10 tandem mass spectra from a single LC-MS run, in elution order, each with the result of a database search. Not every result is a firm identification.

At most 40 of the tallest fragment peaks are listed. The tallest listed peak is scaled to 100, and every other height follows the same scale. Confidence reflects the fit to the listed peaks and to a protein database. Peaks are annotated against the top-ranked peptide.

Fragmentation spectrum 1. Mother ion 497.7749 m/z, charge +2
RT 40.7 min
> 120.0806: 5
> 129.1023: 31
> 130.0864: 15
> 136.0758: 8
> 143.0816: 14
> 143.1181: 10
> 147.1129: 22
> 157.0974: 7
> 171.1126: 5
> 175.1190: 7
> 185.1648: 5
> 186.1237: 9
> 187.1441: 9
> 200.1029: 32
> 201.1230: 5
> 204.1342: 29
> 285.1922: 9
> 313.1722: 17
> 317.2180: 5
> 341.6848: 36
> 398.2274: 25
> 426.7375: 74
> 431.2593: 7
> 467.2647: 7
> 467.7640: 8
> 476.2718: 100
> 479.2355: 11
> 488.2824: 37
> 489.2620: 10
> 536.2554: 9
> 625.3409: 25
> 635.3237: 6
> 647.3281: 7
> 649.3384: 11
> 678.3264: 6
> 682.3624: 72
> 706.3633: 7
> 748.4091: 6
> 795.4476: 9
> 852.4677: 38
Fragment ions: 129.1023 is y1-18; 130.0864 is y1-17; 143.0816 is b1; 143.1181 is GL-28 internal; 147.1129 is y1; 171.1126 is GL internal; 186.1237 is y2-18; 200.1029 is b2; 204.1342 is y2; 285.1922 is a3; 313.1722 is y6^2; 317.2180 is y3; 341.6848 is y7^2; 398.2274 is y8^2; 426.7375 is y9^2; 431.2593 is y4; 488.2824 is y5; 489.2620 is p-17^2; 625.3409 is y6; 678.3264 is b7; 682.3624 is y7; 795.4476 is y8; 852.4677 is y9
Candidate: (+43.01)-VGLGHGNLGK 0.90

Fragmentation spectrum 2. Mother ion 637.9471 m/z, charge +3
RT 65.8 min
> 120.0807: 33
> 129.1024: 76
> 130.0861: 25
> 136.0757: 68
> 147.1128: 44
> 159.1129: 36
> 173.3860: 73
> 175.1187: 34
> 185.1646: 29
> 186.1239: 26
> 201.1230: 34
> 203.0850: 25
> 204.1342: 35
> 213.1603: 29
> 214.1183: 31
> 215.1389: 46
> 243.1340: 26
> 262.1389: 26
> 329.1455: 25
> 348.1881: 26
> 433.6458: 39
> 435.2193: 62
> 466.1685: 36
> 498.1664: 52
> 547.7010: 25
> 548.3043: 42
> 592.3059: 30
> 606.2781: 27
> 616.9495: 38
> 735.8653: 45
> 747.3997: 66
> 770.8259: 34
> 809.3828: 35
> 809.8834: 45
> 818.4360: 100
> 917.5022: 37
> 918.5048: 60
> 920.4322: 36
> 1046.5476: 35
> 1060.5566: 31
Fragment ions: 129.1024 is y1-18; 130.0861 is y1-17; 147.1128 is y1; 186.1239 is y2-18; 201.1230 is IS internal; 204.1342 is y2; 348.1881 is y4; 433.6458 is b7^2; 435.2193 is y5; 498.1664 is b8^2; 547.7010 is b9^2; 548.3043 is y6; 592.3059 is y12^2; 735.8653 is y15^2; 747.3997 is y8; 809.3828 is y16^2; 809.8834 is y16^2 isotope; 818.4360 is y9; 917.5022 is y10; 1046.5476 is y11
Candidate: M(+31.99)MM(+15.99)DTAHEVAAQISGSGK 0.60; else MM(+31.99)M(+15.99)DTAHEVAAQISGSGK 0.20; else none of these 0.20

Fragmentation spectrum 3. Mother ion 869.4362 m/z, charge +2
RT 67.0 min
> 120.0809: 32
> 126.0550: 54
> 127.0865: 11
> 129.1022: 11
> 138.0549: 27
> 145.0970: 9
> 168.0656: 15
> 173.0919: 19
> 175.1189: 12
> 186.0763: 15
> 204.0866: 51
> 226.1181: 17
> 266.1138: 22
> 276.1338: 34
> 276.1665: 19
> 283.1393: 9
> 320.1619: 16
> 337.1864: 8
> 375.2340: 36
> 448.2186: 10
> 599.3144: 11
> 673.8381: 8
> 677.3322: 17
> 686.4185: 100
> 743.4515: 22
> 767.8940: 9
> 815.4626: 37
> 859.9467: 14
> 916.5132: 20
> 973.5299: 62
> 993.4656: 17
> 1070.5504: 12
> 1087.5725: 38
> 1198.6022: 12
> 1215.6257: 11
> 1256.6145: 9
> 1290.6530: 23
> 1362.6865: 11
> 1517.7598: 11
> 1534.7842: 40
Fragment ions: 120.0809 is F immonium; 145.0970 is a2; 173.0919 is b2; 175.1189 is y1; 276.1338 is FQ internal; 276.1665 is y2; 320.1619 is b3; 375.2340 is y3; 448.2186 is b4; 686.4185 is y6; 815.4626 is y7; 916.5132 is y8; 973.5299 is y9; 1290.6530 is y10
Candidate: TAFQN(+203.08)GTEPTIVTR 0.55; else T(+203.08)AFQNGTEPTIVTR 0.10; else none of these 0.35

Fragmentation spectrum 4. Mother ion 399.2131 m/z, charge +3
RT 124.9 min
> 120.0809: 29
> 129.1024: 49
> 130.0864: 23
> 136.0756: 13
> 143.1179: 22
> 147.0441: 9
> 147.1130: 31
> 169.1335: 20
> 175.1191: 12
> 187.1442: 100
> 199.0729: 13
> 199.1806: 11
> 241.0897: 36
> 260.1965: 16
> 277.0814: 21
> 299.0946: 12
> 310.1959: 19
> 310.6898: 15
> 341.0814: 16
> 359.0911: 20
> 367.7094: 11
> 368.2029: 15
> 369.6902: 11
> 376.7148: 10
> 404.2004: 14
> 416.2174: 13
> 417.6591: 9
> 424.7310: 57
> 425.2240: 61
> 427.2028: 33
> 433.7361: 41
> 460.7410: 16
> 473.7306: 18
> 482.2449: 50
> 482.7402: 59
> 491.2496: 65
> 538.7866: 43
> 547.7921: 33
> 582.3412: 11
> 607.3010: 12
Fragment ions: 129.1024 is y1-18; 130.0864 is y1-17; 147.1130 is y1; 187.1442 is y3^2; 260.1965 is y2; 367.7094 is y6-18^2; 368.2029 is y6-17^2; 376.7148 is y6^2; 424.7310 is y7-18^2; 425.2240 is y7-17^2; 433.7361 is y7^2; 482.2449 is y8-18^2; 482.7402 is y8-17^2; 491.2496 is y8^2; 538.7866 is y9-18^2; 547.7921 is y9^2
Candidate: TLDNDILLIK with a calcium ion in place of two protons (+37.947 Da) (unlocalised) 0.90

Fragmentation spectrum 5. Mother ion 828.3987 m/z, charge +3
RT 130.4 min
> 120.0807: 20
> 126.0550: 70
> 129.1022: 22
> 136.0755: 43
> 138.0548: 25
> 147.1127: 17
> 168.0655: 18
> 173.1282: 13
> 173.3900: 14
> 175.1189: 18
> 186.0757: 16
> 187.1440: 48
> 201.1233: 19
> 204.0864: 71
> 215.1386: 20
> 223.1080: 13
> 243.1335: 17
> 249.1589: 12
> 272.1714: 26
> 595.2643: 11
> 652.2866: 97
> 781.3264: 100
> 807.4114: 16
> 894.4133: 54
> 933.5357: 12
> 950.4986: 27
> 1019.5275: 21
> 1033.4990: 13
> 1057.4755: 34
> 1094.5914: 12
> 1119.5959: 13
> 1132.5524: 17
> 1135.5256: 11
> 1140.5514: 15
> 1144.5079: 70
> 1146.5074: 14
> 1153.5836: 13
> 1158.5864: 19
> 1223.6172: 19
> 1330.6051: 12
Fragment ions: 136.0755 is Y immonium; 173.1282 is IS-28 internal; 175.1189 is y1; 187.1440 is a2; 201.1233 is IS internal; 215.1386 is b2; 243.1335 is LE internal; 272.1714 is y2; 595.2643 is y4; 652.2866 is y5; 781.3264 is y6; 894.4133 is y7; 1057.4755 is y8; 1144.5079 is y9; 1153.5836 is b9; 1330.6051 is y11
Candidate: TINGIHSN(+203.08)ISVSYLEGC(+57.02)YPR 0.40; else TIN(+203.08)GIHSNISVSYLEGC(+57.02)YPR 0.35; else TINGIHS(+203.08)NISVSYLEGC(+57.02)YPR 0.15; else none of these 0.10

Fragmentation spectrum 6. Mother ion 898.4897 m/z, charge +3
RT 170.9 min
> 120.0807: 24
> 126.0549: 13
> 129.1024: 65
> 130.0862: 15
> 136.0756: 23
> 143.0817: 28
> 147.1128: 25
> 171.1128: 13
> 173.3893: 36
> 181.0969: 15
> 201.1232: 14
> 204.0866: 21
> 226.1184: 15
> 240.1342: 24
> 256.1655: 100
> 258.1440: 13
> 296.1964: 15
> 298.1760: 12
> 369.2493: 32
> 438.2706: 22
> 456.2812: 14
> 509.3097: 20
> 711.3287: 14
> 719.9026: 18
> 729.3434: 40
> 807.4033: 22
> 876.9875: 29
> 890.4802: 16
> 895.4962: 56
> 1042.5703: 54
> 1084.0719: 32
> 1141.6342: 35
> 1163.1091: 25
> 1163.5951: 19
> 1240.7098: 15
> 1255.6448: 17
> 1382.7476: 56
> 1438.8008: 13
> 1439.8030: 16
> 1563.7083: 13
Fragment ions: 120.0807 is F immonium; 129.1024 is y1-18; 130.0862 is y1-17; 143.0817 is b1; 147.1128 is y1; 201.1232 is IS internal; 240.1342 is APA internal; 256.1655 is b2; 298.1760 is PTV internal; 369.2493 is b3; 438.2706 is b4-18; 456.2812 is b4; 509.3097 is b5-18; 719.9026 is y13^2; 895.4962 is y8; 1042.5703 is y9; 1084.0719 is y20^2; 1141.6342 is y10; 1163.1091 is y22^2; 1240.7098 is y11; 1255.6448 is b12; 1438.8008 is y13; 1439.8030 is y13 isotope
Candidate: (+43.01)-VLISAPAKDDTTPTVVFGVNHDILK 0.40; else none of these 0.60

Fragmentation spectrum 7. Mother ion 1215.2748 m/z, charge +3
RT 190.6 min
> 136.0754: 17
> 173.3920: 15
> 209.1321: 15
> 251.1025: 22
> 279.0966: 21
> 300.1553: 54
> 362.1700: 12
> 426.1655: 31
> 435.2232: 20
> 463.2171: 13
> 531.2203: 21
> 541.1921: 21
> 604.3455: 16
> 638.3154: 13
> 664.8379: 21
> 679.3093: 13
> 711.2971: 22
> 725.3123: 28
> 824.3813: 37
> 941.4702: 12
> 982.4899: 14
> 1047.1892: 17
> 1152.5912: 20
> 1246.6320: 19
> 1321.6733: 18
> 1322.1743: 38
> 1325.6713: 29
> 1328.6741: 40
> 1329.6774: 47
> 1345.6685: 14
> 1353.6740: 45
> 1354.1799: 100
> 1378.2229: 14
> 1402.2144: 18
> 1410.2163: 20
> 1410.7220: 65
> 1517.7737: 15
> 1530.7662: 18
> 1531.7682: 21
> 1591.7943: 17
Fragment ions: 136.0754 is Y immonium; 251.1025 is DY-28 internal; 279.0966 is DY internal; 300.1553 is b3; 362.1700 is FDV internal; 426.1655 is DYF internal; 435.2232 is a4; 463.2171 is b4; 541.1921 is DYFD internal; 604.3455 is y6; 725.3123 is b6; 824.3813 is b7; 982.4899 is y18^2; 1152.5912 is y22^2; 1246.6320 is y24^2; 1322.1743 is y27-64^2; 1325.6713 is y26^2; 1329.6774 is y12; 1345.6685 is y27-17^2; 1354.1799 is y27^2; 1402.2144 is y28-17^2; 1410.7220 is y28^2; 1517.7737 is y30^2; 1531.7682 is y14
Candidate: LADYFDVIGGTSTGGLLTAM(+15.99)ITTPN(+0.98)ENNRPFAAAK 0.20; else LADYFDVIGGTSTGGLLTAM(+15.99)ITTPNENN(+0.98)RPFAAAK 0.10; else LADYFDVIGGTSTGGLLTAM(+15.99)ITTPNEN(+0.98)NRPFAAAK 0.10; else none of these 0.60

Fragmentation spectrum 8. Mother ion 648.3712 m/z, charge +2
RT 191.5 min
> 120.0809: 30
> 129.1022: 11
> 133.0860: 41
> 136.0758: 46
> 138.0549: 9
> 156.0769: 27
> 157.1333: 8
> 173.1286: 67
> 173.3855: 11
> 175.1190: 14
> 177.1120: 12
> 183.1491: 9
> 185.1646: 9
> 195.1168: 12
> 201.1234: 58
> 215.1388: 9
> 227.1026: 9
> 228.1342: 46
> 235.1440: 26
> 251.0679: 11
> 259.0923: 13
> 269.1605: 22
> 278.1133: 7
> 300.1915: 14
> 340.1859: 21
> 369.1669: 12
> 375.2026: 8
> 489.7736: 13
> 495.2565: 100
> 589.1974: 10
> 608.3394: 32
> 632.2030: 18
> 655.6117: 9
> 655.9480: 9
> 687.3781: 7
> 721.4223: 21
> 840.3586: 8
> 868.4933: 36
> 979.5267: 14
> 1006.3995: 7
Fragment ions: 120.0809 is F immonium; 156.0769 is y1; 173.1286 is a2; 201.1234 is b2; 227.1026 is PE internal; 228.1342 is VQ internal; 269.1605 is y2; 300.1915 is b3; 340.1859 is LPE internal; 375.2026 is VQF internal; 489.7736 is y8-18^2; 495.2565 is y4; 608.3394 is y5; 721.4223 is y6; 868.4933 is y7; 979.5267 is y8-17
Candidate: SIVQFILPELH 0.99

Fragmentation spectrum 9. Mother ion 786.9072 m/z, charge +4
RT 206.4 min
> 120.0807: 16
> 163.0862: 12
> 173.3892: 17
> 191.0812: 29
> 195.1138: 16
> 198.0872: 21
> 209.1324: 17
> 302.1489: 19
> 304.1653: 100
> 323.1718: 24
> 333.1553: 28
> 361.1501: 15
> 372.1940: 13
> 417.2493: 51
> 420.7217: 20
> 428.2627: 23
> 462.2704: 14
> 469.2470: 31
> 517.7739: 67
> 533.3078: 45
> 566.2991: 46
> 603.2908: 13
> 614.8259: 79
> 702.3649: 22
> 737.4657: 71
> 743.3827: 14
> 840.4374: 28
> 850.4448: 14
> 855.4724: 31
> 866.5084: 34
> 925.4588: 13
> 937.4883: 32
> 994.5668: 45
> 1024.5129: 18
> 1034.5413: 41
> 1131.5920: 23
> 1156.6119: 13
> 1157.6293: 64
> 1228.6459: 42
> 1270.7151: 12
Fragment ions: 120.0807 is F immonium; 195.1138 is PP internal; 198.0872 is b2; 302.1489 is PFG internal; 304.1653 is GFV internal; 323.1718 is PPQ internal; 333.1553 is a3; 361.1501 is b3; 372.1940 is y7^2; 420.7217 is y8^2; 462.2704 is PPGPL internal; 469.2470 is y9^2; 517.7739 is y10^2; 533.3078 is PPGPLA internal; 566.2991 is y11^2; 603.2908 is PFGPGF internal; 614.8259 is y12^2; 743.3827 is y7; 840.4374 is y8; 937.4883 is y9; 1034.5413 is y10; 1131.5920 is y11; 1228.6459 is y12
Candidate: (+43.01)-GPYPPGPLAPPQPFGPGFVPPPPPPPYGPGR 0.35; else none of these 0.65

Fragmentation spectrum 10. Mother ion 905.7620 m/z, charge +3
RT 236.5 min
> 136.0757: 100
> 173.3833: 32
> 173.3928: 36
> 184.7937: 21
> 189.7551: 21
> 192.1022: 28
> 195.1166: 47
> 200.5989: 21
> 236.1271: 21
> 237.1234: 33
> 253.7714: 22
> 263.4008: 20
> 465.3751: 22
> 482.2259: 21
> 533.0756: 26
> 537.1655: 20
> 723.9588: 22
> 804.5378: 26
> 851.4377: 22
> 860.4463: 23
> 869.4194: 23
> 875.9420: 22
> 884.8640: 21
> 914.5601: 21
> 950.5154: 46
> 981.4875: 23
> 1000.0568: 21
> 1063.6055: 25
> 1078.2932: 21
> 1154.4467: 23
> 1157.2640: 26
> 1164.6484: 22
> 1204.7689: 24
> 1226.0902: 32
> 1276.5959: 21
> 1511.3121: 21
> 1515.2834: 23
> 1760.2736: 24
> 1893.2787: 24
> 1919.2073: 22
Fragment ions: 136.0757 is Y immonium; 237.1234 is a2; 851.4377 is y7; 869.4194 is y15^2; 950.5154 is y8; 981.4875 is y17-18^2; 1063.6055 is y9; 1164.6484 is y10; 1226.0902 is y21^2; 1276.5959 is y22^2
Candidate: YTNDELLEAFGEM(+15.99)TLVELSEFVK plus a sodium ion in place of a proton (+21.982 Da), site not determined 0.40; else none of these 0.60

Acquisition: Fecal microbes isolated by differential centrifugation; triflic acid protein extraction, reduction, alkylation, trypsin digestion (or FP-probe streptavidin enrichment); C18 desalting; 4 h nano C18 gradient; Orbitrap Fusion DDA, MS1 120K, MS2 30K. Recorded for this sample: organism: human gut microbiota; material: fecal microbes (stool). Digestion: trypsin. Recorded with HCD fragmentation (instrument: Orbitrap Fusion).